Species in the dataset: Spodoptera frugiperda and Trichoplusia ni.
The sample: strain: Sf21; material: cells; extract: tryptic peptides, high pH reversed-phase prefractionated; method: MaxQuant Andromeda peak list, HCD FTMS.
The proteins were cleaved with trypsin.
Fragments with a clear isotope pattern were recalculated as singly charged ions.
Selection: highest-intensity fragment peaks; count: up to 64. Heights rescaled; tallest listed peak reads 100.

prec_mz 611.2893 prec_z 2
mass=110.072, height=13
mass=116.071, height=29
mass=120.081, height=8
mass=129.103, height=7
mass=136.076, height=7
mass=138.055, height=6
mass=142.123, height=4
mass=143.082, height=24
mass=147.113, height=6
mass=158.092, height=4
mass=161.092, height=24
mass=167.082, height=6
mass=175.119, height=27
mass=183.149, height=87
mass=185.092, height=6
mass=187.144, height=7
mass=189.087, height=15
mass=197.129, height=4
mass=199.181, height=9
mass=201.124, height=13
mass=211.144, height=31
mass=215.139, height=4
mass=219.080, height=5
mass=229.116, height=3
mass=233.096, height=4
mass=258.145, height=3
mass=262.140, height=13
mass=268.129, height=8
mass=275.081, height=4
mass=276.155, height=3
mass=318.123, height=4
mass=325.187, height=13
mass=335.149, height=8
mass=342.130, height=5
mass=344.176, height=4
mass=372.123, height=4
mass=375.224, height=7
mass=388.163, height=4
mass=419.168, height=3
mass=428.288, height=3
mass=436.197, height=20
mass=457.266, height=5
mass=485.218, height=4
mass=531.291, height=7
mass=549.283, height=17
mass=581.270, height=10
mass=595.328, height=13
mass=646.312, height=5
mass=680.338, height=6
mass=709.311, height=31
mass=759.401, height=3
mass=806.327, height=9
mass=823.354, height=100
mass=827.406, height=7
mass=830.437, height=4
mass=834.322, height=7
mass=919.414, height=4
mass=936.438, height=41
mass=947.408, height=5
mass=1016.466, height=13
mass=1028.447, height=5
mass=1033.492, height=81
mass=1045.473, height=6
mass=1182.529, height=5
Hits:
  STPLNC(cam)LTC(cam)R: 0.99
Modified residues: carbamidomethylation on C6 and carbamidomethylation on C9 | Error: -0.1 ppm | Explained intensity: 67% | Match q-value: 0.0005 | Protein's organism: Spodoptera frugiperda | Neutral mass: 1220.564 Da | Residues the ladder does not order: S1-T2
Labelled peaks: 158.092 [y1-NH3], 161.092 [a2], 175.119 [y1], 183.149 [internal PL-CO], 187.144 [internal LT-CO], 189.087 [b2], 197.129 [internal LT-H2O], 211.144 [internal PL], 215.139 [internal LT], 258.145 [a3], 268.129 [b3-H2O], 275.081 [internal NC(cam)], 318.123 [y2-NH3], 325.187 [internal PLN], 335.149 [y2], 388.163 [internal LNC(cam)], 419.168 [y3-NH3], 436.197 [y3], 485.218 [internal PLNC(cam)], 549.283 [y4], 709.311 [y5], 806.327 [y6-NH3], 823.354 [y6], 919.414 [y7-NH3], 936.438 [y7], 1016.466 [y8-NH3], 1033.492 [y8]